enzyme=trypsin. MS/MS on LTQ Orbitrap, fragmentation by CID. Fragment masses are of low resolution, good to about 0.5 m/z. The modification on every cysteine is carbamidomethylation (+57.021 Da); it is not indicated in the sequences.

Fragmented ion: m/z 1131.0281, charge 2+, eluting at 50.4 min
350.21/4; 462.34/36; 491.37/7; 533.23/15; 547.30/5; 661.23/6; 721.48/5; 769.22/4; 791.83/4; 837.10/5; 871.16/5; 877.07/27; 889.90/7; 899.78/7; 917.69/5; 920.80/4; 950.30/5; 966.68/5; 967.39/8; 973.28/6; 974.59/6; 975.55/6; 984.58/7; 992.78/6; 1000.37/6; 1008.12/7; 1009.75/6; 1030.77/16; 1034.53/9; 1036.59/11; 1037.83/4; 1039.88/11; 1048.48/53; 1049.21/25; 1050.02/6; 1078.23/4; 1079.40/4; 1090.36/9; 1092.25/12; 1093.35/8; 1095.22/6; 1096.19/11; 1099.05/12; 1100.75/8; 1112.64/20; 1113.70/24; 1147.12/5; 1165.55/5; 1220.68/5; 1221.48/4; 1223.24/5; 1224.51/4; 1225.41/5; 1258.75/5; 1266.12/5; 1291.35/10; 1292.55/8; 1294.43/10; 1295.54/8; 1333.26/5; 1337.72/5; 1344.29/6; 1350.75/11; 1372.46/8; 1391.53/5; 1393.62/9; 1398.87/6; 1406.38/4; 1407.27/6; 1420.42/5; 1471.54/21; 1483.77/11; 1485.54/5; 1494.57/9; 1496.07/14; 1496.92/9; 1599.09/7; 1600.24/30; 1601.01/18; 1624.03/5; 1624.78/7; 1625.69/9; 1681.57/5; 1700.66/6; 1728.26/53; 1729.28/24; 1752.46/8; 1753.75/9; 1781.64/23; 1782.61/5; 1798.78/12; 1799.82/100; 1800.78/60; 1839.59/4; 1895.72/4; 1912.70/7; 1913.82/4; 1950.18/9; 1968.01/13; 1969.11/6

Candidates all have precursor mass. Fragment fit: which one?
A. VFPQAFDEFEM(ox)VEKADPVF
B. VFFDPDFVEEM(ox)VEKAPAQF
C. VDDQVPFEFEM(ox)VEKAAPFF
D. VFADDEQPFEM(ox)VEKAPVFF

It's B: VFFDPDFVEEM(ox)VEKAPAQF.

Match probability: 99%
Ion assignments: y4 462.34, b4-18 491.37, y5 533.23, b6 721.48, y15^2 877.07, b8 967.39, y17^2 1008.12, y9 1036.59, b18^2 1048.48, y10 1165.55, b10 1225.41, y11 1294.43, y11+i 1295.54, b11 1372.46, y12 1393.62, b12 1471.54, b15 1799.82, b15+i 1800.78, b17 1968.01, b17+i 1969.11